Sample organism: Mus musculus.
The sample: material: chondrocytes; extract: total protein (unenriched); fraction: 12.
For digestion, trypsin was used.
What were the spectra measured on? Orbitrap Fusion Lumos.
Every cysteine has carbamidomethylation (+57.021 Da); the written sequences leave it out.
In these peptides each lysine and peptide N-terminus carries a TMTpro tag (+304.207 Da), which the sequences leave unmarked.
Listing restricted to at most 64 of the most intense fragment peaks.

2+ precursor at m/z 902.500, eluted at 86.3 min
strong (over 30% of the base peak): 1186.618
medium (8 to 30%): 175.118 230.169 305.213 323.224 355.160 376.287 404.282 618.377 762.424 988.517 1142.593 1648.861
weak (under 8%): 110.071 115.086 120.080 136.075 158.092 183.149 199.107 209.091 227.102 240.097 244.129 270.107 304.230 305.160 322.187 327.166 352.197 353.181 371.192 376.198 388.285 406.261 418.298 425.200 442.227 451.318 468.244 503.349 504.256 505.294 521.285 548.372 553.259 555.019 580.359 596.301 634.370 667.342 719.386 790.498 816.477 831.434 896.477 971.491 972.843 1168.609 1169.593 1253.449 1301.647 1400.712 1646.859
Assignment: VVDPTPEQLQAFR
How sure: 99%
Modified residues: only the fixed ones
Explained intensity: 74%
Cleavages seen: 9 of 12
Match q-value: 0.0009
Protein match: RAF proto-oncogene serine/threonine-protein kinase (Raf1, Q99N57)
Taxon: Mus musculus
Residues the ladder does not order: P4-T5, P6-E7, Q10-A11
Interpreted peaks: 120.080 [immonium F], 158.092 [y1-NH3], 175.118 [y1], 199.107 [internal PT], 209.091 [internal PE-H2O], 227.102 [internal PE], 305.160 [y2-NH3], 305.213 [tag ion], 322.187 [y2], 353.181 [internal EQL-H2O], 355.160 [internal PEQ], 371.192 [internal EQL], 376.198 [y3-NH3], 376.287 [a1], 404.282 [b1], 425.200 [internal PTPE], 468.244 [internal PEQL], 503.349 [b2], 504.256 [y4-NH3], 521.285 [y4], 553.259 [internal PTPEQ], 596.301 [internal PEQLQ], 618.377 [b3], 634.370 [y5], 667.342 [internal PEQLQA], 762.424 [y6], 816.477 [b5], 971.491 [y8-NH3], 988.517 [y8], 1168.609 [y10-H2O], 1169.593 [y10-NH3], 1186.618 [y10], 1301.647 [y11], 1400.712 [y12]